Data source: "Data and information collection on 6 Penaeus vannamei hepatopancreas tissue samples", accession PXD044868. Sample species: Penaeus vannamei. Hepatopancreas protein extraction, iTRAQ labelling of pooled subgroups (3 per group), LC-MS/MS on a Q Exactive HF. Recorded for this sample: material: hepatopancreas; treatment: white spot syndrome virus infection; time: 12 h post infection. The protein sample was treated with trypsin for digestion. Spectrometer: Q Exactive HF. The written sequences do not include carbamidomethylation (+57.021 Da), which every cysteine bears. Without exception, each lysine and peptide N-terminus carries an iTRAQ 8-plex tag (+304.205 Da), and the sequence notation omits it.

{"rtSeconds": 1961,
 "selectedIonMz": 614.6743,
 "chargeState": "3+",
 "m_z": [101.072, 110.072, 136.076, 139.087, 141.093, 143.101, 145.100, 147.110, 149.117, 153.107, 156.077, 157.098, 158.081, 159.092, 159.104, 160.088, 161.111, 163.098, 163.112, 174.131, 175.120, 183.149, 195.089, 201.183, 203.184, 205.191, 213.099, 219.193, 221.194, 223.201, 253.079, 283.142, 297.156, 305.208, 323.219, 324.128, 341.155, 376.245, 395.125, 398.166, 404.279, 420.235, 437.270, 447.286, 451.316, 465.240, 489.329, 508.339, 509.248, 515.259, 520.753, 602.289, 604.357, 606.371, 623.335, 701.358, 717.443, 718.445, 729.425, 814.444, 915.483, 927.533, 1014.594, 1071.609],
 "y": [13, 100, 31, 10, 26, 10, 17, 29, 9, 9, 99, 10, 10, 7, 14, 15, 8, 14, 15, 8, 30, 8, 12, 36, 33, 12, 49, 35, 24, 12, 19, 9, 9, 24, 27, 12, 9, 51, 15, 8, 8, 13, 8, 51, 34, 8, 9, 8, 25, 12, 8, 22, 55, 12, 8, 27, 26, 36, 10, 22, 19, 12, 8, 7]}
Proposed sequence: AAPGQN(deam)AILVSPQDR, 0.95
Modified residues: deamidation on N6
Explained intensity: 20%
Bonds covered: 9 of 14
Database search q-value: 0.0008
Fragment matches:
* 175.120 = y1
* 515.259 = y4
* 602.289 = y5
* 701.358 = y6
* 814.444 = y7
* 927.533 = y8
* 376.245 = b1
* 447.286 = b2
* 729.425 = b5
* 915.483 = b7
* 101.072 = Imm-Q